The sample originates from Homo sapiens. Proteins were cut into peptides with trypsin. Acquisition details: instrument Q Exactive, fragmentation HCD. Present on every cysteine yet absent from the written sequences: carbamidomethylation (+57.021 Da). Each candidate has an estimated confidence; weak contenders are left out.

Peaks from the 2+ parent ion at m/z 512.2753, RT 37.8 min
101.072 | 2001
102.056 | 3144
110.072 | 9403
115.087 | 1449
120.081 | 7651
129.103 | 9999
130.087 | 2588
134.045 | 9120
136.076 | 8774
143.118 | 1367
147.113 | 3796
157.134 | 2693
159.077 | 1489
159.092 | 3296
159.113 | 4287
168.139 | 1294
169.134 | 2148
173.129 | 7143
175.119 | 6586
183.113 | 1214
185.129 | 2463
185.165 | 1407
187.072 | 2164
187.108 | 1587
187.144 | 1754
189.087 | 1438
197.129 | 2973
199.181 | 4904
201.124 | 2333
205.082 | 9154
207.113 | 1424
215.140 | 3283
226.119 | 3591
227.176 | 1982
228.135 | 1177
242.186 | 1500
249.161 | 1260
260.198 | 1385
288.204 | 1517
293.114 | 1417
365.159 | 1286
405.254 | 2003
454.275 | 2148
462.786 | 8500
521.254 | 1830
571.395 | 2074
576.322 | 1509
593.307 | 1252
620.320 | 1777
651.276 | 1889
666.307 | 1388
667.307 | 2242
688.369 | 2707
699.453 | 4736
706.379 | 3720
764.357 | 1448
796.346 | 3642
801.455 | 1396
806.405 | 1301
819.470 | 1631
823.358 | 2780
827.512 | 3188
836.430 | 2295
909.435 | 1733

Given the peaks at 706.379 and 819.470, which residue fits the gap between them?
The distance between the peaks is 113.091, which fits the residue mass of leucine or isoleucine (L/I), 113.084.

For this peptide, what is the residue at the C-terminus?
Aspartate [D].

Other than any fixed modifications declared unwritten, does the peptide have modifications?
No reportable modification.

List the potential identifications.
LKYEATIAD, 98%

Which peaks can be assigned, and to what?
102.056 -> E immonium | 134.045 -> y1 | 136.076 -> Y immonium | 187.072 -> y2-H2O | 205.082 -> y2 | 242.186 -> b2 | 405.254 -> b3 | 688.369 -> b6-H2O | 706.379 -> b6 | 764.357 -> y7-H2O | 801.455 -> b7-H2O | 819.470 -> b7